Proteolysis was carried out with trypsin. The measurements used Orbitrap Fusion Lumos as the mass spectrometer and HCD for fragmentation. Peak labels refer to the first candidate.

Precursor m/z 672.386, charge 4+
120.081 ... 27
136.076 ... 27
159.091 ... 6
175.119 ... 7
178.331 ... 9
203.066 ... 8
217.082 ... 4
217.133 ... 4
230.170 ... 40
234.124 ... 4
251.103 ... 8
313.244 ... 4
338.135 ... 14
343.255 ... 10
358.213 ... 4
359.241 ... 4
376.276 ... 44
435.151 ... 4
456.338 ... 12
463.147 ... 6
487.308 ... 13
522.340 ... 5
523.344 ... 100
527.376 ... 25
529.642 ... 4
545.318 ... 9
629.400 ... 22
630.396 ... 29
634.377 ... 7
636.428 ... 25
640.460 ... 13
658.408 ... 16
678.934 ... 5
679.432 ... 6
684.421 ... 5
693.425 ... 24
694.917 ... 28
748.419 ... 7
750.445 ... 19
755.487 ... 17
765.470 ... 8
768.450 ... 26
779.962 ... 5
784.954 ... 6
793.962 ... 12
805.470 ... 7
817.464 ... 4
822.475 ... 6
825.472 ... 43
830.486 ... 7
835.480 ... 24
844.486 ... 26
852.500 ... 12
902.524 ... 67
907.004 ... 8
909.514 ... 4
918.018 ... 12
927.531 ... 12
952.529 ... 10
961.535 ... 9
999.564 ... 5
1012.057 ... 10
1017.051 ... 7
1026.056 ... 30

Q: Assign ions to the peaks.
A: 523.344 [y2], 376.276 [y1], 230.170 [intact tag], 1026.056 [b15++], 120.081 [imm(F)], 844.486 [b12++], 636.428 [y3], 527.376 [b3], 693.425 [b9++], 835.480 [y5-NH3], 750.445 [b10++], 755.487 [b5], 640.460 [b4], 793.962 [b11++], 852.500 [y5], 927.531 [b7], 456.338 [b2], 918.018 [b13++], 343.255 [b1], 952.529 [b14-H2O++], 961.535 [b14++], 765.470 [y4], 1017.051 [b15-H2O++], 784.954 [b11-H2O++], 999.564 [y6], 684.421 [b9-H2O++], 217.082 [int. DT]

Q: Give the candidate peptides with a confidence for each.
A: (tmt)-IIALDGDTK(tmt)NSTFSEIFK(tmt)
Assignment confidence: 99%
Could also be: n/a

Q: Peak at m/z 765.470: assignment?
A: The peak at m/z 765.470 is y4: the last 4 residues (EIFK), charge 1+.

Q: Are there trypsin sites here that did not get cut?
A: Yes, 1; the enzyme did not cut after K9.

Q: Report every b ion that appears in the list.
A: b1, b2, b3, b4, b5, b7, b9, b10, b11, b12, b13, b14 and b15.